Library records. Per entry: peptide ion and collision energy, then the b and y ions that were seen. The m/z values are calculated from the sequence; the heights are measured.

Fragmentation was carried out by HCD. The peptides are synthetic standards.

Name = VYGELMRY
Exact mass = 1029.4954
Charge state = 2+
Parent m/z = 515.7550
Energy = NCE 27
Product m/z   abundance         Ion
    182.081           4          y1
    263.139          19          b2
    320.160           3          b3
    338.182           2          y2
    425.218           5       b7^2+
    449.203           2          b4
    466.221           7       y7^2+
    469.223           6          y3
    582.307          10          y4
    711.349           6          y5
    768.371         100          y6
    849.429           2          b7
    931.434          28          y7

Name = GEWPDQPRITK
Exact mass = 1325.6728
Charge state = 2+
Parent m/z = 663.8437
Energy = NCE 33
Product m/z   abundance         Ion
    147.113           4          y1
    187.071           5          b2
    248.160           3          y2
    371.732           3       y6^2+
    373.151           4          b3
    429.246           2       y7^2+
    477.772          38       y8^2+
    570.812          15       y9^2+
    614.398          24          y5
    742.457          29          y6
    857.484          16          y7
    954.537         100          y8
   1140.616           5          y9

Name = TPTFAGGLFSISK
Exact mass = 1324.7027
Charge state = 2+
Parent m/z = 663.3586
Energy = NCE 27
Product m/z   abundance         Ion
    147.113          10          y1
    199.108          68          b2
    234.145          40          y2
    300.155          26          b3
    347.229           8          y3
    434.261          19          y4
    440.250           1       y9^2+
    447.224          25          b4
    513.785           5      y10^2+
    518.261          29          b5
    564.308          12      y11^2+
    575.282           5          b6
    581.329          16          y5
    612.835         100      y12^2+
    694.413           5          y6
    745.388           5          b8
    751.435          16          y7
    808.456          87          y8
    879.493          98          y9
    892.456           3          b9
    979.488           3         b10
   1026.562          46         y10
   1092.572           2         b11
   1127.609          43         y11
   1224.662           2         y12

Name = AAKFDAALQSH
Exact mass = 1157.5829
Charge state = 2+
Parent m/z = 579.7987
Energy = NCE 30
Product m/z   abundance         Ion
    143.081           9          b2
    156.077          64          y1
    243.109          55          y2
    271.176          18          b3
    371.167          20          y3
    418.245          38          b4
    484.251          22          y4
    508.762          93       y9^2+
    533.272          23          b5
    544.280          26      y10^2+
    555.289          25          y5
    604.309          11          b6
    626.326          34          y6
    675.346          15          b7
    741.353          69          y7
    788.430          11          b8
    888.421         100          y8
    916.489          11          b9
   1003.521           8         b10
   1016.516           6          y9

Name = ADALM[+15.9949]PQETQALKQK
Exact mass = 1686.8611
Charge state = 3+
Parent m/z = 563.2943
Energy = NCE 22
Product m/z   abundance         Ion
    187.071          17          b2
    258.108          18          b3
    371.193           7          b4
    408.751           1       y7^2+
    518.228          13          b5
    537.301           1       y9^2+
    585.828         100      y10^2+
    587.388           1          y5
    659.345          78      y11^2+
    715.887          31      y12^2+
    751.406          51      y13^2+
    808.919          15      y14^2+
   1170.648           2         y10

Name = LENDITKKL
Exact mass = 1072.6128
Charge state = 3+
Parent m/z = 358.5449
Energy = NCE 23
Product m/z   abundance         Ion
    132.102           7          y1
    243.134          11          b2
    245.173           1       y4^2+
    260.197           9          y2
    301.715           8       y5^2+
    357.177           1          b3
    388.292           5          y3
    416.250          43       y7^2+
    471.766          73       b8^2+
    472.204           7          b4
    480.772         100       y8^2+
    489.340          20          y4
    602.424           6          y5
    717.451           6          y6

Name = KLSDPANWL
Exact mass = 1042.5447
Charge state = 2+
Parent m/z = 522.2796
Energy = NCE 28
Product m/z   abundance         Ion
    132.102          31          y1
    242.186           5          b2
    271.153           2       b5^2+
    306.671           2       b6^2+
    318.181          29          y2
    329.218           6          b3
    363.693           3       b7^2+
    432.224           3          y3
    444.245          30          b4
    456.732          10       b8^2+
    541.298           4          b5
    600.314           8          y5
    612.335          27          b6
    726.378         100          b7
    912.457          33          b8

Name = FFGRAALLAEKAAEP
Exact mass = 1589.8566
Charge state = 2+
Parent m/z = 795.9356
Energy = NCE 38
Product m/z   abundance         Ion
    116.071          20          y1
    245.113          25          y2
    295.144           5          b2
    382.216          15       b7^2+
    438.758           4       b8^2+
    508.267           8          b4
    579.304           4          b5
    602.846           4      b11^2+
    638.364          52      b12^2+
    650.341          10          b6
    673.883          23      b13^2+
    738.404           4      b14^2+
    763.425          38          b7
    876.509          52          b8
    947.546          47          b9
   1076.589         100         b10
   1204.684          15         b11
   1275.721           4         b12

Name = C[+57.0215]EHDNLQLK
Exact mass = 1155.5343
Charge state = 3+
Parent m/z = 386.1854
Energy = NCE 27
Product m/z   abundance         Ion
    147.113         100          y1
    251.173           6       y4^2+
    260.197          61          y2
    271.587          14       b4^2+
    328.608          18       b5^2+
    385.150          19       b6^2+
    388.255          29          y3
    427.139          23          b3
    434.238          17       y7^2+
    498.759           8       y8^2+
    501.340          16          y4
    542.166          14          b4
    615.382           7          y5
    656.209          41          b5
    730.409          15          y6
    769.293          17          b6
    897.352           6          b7

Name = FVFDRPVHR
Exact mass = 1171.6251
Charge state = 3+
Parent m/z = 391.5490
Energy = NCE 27
Product m/z   abundance         Ion
    175.119           9          y1
    247.144           4          b2
    332.704          12       y5^2+
    390.217           4       y6^2+
    463.751         100       y7^2+
    508.299           5          y4
    513.286          33       y8^2+
    762.393           1          b6

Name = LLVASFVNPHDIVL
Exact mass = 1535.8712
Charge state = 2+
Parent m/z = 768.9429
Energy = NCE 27
Product m/z   abundance         Ion
    132.102           3          y1
    227.175         100          b2
    231.170          10          y2
    326.244          41          b3
    397.281          15          b4
    484.313           7          b5
    570.806           2      y10^2+
    596.340          11          y5
    597.319           7      b11^2+
    606.325           1      y11^2+
    631.381           8          b6
    653.861           7      b12^2+
    655.859           5      y12^2+
    693.393          26          y6
    703.396           4      b13^2+
    730.450           5          b7
    807.436          16          y7
    844.493           3          b8
    906.504          17          y8
   1053.573          14          y9
   1140.605          27         y10
   1193.631           4         b11
   1211.642          30         y11
   1306.715           5         b12
   1310.710          18         y12

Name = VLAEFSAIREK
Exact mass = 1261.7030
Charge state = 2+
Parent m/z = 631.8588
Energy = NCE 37
Product m/z   abundance         Ion
    147.113          11          y1
    213.160          77          b2
    276.155           3          y2
    284.197          40          b3
    352.208           3       y6^2+
    413.239           8          b4
    425.743          11       y7^2+
    432.257          13          y3
    490.264           3       y8^2+
    525.783          10       y9^2+
    545.341          12          y4
    582.325           9      y10^2+
    616.378          21          y5
    703.410          61          y6
    850.478          72          y7
    979.521          45          y8
   1050.558         100          y9
   1163.642          12         y10

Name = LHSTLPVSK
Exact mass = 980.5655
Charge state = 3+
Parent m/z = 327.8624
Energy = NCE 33
Product m/z   abundance         Ion
    147.113          31          y1
    215.637          34       y4^2+
    234.145          97          y2
    251.150         100          b2
    333.213          35          y3
    338.182          25          b3
    430.266          39          y4
    439.230          14          b4
    552.314           4          b5

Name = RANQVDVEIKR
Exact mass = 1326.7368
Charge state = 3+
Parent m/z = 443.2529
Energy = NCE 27
Product m/z   abundance         Ion
    175.119          12          y1
    208.653           7       y3^2+
    228.146           5          b2
    235.627          16       b4^2+
    273.174           5       y4^2+
    285.161           9       b5^2+
    303.214          12          y2
    322.708          53       y5^2+
    342.188          16          b3
    342.675           9       b6^2+
    380.222          14       y6^2+
    416.298          30          y3
    429.756           5       y7^2+
    470.247         100          b4
    545.341          49          y4
    569.315           9          b5
    644.409          26          y5
    684.342          47          b6
    759.436          53          y6
    783.411           5          b7
    858.504           5          y7
    912.453           5          b8